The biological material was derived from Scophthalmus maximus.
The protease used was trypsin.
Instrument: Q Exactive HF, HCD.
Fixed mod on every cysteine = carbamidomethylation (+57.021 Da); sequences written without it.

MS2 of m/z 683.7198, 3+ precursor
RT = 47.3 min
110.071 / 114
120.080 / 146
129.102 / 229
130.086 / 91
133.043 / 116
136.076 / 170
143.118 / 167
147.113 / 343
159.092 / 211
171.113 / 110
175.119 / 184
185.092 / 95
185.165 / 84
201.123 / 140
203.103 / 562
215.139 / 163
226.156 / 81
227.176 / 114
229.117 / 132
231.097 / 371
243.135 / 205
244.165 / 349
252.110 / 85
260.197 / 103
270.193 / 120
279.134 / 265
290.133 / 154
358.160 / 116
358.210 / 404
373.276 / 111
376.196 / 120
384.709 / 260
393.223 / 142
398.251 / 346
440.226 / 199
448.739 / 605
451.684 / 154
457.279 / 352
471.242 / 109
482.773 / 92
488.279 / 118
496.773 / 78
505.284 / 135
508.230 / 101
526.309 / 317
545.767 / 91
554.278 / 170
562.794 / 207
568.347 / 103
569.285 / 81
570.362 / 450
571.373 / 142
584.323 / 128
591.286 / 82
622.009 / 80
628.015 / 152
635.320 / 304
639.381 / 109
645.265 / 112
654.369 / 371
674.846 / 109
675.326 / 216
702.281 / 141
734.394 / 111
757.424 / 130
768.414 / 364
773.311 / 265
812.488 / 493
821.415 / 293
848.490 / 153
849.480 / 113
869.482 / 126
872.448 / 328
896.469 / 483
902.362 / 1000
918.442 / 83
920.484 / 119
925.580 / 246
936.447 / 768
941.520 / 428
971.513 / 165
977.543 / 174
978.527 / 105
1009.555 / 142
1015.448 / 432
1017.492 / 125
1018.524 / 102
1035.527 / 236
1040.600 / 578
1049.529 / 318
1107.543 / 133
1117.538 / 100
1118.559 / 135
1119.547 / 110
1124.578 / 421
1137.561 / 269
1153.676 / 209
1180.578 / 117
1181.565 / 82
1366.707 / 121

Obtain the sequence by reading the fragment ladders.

The uncharged mass of the precursor at m/z 683.7198 (3+) is 2048.138 Da.

Reading from the C-terminal end, the y series starts at water plus a proton (19.018):
y1 147.113: +128.095 = K
y2 244.165: +97.052 = P
y3 358.210: +114.045 = N
y4 457.279: +99.069 = V
y5 570.362: +113.083 = L/I
y7 812.488: +242.126 = a mass that would fit E + L/I, or K + N
y8 925.580: +113.092 = L/I
y9 1040.600: +115.020 = D
y10 1153.676: +113.076 = L/I
Step from the last y ion to MH+: 895.47 = an open gap

Reading from the N-terminal end, the b series starts at a proton (1.007):
b2 270.193: +269.186 = a mass that would fit L/I + R
b3 398.251: +128.058 = Q
b4 526.309: +128.058 = Q
b5 654.369: +128.060 = Q
b6 768.414: +114.045 = N
b7 896.469: +128.055 = Q
b8 1009.555: +113.086 = L/I
b9 1124.578: +115.023 = D
b11 1366.707: +242.129 = a mass that would fit E + L/I, or K + N

Given the precursor mass, the b ion at 1366.707 and the y ion at 812.488 break bonds that are 129.04 apart: E
Given the precursor mass, the b ion at 1366.707 and the y ion at 570.362 break bonds that are 113.08 apart: L/I

Reading, N- to C-terminus: [269.186]QQQNQLDLELLVNPK (unresolved stretches are given as masses). L stands for leucine or isoleucine, which have the same mass.

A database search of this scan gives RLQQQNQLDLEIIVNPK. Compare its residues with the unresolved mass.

269.186: RL, 269.185 by calculation
Calculated mass 2048.138 Da; observed 2048.138 Da.

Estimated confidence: confident, 99%
Ions assigned:
| m/z | ion |
|---|---|
| 129.10 | y1-H2O |
| 130.09 | y1-NH3 |
| 147.11 | y1 |
| 226.16 | y2-H2O |
| 244.17 | y2 |
| 270.19 | b2 |
| 358.16 | int DLE |
| 358.21 | y3 |
| 376.20 | b6-NH3²⁺ |
| 384.71 | b6²⁺ |
| 398.25 | b3 |
| 440.23 | b7-NH3²⁺ |
| 448.74 | b7²⁺ |
| 457.28 | y4 |
| 471.24 | int LDLE |
| 496.77 | b8-NH3²⁺ |
| 505.28 | b8²⁺ |
| 526.31 | b4 |
| 554.28 | b9-NH3²⁺ |
| 562.79 | b9²⁺ |
| 570.36 | y5 |
| 654.37 | b5 |
| 674.85 | b11-H2O²⁺ |
| 768.41 | b6 |
| 812.49 | y7 |
| 896.47 | b7 |
| 925.58 | y8 |
| 1009.56 | b8 |
| 1040.60 | y9 |
| 1124.58 | b9 |
| 1153.68 | y10 |
| 1366.71 | b11 |